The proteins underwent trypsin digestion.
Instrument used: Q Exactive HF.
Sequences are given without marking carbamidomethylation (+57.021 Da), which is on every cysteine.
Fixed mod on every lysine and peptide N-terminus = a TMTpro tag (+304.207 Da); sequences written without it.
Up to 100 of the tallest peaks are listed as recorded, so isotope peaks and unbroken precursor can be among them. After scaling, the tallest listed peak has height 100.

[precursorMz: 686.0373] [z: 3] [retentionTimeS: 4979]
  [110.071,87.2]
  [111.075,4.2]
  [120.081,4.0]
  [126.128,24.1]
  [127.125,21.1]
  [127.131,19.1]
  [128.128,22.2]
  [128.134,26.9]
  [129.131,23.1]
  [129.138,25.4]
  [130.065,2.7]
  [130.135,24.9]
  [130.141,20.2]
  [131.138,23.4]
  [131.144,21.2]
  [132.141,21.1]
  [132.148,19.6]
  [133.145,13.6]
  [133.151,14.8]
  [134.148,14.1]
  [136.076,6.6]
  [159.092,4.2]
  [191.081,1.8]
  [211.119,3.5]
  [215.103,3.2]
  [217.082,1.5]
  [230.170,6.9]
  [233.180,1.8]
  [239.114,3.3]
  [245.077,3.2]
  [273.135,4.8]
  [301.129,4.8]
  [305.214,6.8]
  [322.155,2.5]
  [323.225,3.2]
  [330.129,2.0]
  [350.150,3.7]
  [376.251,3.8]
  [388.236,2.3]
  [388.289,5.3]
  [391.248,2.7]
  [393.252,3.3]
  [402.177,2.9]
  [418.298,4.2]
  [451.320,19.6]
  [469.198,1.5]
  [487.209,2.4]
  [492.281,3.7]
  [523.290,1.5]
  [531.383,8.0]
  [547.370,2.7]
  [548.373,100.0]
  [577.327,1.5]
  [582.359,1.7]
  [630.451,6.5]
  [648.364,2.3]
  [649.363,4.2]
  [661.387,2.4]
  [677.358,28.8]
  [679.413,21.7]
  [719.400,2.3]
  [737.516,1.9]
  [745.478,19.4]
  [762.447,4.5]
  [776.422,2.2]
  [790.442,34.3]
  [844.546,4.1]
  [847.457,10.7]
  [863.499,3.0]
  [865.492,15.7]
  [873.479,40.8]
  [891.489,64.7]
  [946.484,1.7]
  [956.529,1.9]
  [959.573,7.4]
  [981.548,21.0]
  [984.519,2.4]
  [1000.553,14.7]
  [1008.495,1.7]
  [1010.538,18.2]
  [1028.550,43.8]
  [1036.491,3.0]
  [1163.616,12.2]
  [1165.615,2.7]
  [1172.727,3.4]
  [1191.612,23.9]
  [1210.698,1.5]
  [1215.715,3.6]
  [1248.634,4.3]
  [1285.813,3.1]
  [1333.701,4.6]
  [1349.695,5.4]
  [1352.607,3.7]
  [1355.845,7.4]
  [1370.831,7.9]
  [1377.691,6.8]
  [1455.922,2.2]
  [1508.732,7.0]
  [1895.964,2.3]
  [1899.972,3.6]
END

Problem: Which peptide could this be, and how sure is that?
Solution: ADWLTHYWMPK
ID confidence: 0.99

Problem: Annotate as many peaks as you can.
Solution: 451.320 [y1], 548.373 [y2], 679.413 [y3], 865.492 [y4], 1165.615 [y6], 376.251 [b1], 677.358 [b3], 790.442 [b4], 891.489 [b5], 1028.550 [b6], 1191.612 [b7], 1377.691 [b8], 1508.732 [b9], 873.479 [b5-H2O], 1010.538 [b6-H2O], 649.363 [a3], 762.447 [a4], 863.499 [a5], 1000.553 [a6], 1163.616 [a7], 1349.695 [a8], 211.119 [internal-TH-CO], 239.114 [internal-TH], 273.135 [internal-HY-CO], 301.129 [internal-HY], 322.155 [internal-YW-CO], 350.150 [internal-YW], 402.177 [internal-THY], 487.209 [internal-HYW], 110.071 [imm(H)], 136.076 [imm(Y)], 159.092 [imm(W)], 305.214 [whole tag], 126.128 [reporter ion], 127.125 [reporter ion], 127.131 [reporter ion], 128.128 [reporter ion], 128.134 [reporter ion], 129.131 [reporter ion], 129.138 [reporter ion], 130.135 [reporter ion], 130.141 [reporter ion], 131.138 [reporter ion], 131.144 [reporter ion], 132.141 [reporter ion], 132.148 [reporter ion], 133.145 [reporter ion], 133.151 [reporter ion], 134.148 [reporter ion], 111.075 [imm(H) isotope]

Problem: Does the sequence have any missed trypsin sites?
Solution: No.

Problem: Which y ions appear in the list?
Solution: y1, y2, y3, y4 and y6.

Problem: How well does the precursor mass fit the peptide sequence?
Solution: theoretical_mz=686.0372; error=+0.2 ppm.

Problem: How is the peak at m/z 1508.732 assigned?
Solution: m/z 1508.732 = b9; the first 9 residues (ADWLTHYWM), charge 1+.